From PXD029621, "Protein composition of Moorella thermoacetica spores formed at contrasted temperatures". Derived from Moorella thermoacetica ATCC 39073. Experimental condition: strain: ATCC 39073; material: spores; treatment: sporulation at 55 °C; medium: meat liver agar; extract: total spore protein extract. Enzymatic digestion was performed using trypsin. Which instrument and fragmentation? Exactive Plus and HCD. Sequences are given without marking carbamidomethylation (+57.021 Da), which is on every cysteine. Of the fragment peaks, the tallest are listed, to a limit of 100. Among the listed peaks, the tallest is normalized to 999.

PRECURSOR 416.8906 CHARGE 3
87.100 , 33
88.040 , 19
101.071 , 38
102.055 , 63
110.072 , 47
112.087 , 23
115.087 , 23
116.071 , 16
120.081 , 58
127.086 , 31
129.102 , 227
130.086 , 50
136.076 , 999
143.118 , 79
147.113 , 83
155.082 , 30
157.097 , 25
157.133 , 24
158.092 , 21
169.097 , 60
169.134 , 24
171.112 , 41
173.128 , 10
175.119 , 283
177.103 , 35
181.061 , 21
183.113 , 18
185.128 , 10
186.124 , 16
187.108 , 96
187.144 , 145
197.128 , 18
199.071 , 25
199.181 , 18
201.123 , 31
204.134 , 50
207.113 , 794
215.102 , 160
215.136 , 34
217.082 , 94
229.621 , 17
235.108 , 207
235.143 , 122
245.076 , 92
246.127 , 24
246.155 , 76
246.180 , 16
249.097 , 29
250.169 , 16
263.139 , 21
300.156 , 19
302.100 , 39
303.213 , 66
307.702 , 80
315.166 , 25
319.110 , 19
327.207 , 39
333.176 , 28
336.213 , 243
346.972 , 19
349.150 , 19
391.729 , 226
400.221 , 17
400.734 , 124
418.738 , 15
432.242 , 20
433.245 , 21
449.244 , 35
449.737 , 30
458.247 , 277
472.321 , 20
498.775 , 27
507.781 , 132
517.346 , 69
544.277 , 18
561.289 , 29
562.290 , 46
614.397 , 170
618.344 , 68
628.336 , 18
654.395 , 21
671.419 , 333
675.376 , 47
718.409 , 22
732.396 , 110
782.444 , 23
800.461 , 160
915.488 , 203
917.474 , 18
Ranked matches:
1. AYVDEGPTLKR (prob. 99%)
Calculated mass: 1247.6510 Da; Error: -0.8 ppm; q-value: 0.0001; Protein: Large ribosomal subunit protein uL22 (rplV, Q2RFQ2); Residues: 74-84; Organism: Moorella thermoacetica
Annotated peaks:
mz,ion
88.04,imm. D
102.06,imm. E
112.09,imm. R-NH3
127.09,int GP-CO
136.08,imm. Y
155.08,int GP
158.09,y1-NH3
175.12,y1
187.11,int VD-CO
207.11,a2
215.10,int VD
217.08,int DE-CO
235.11,b2
235.14,int YV-CO
245.08,int DE
250.17,y4-H2O++
263.14,int YV
302.10,int DEG
303.21,y2
307.70,y5++
327.21,y6-H2O++
336.21,y6++
391.73,y7-H2O++
400.73,y7++
449.24,y8-H2O++
449.74,y8-NH3++
458.25,y8++
498.78,y9-H2O++
507.78,y9++
517.35,y4
614.40,y5
654.40,y6-NH3
671.42,y6
782.44,y7-H2O
800.46,y7
915.49,y8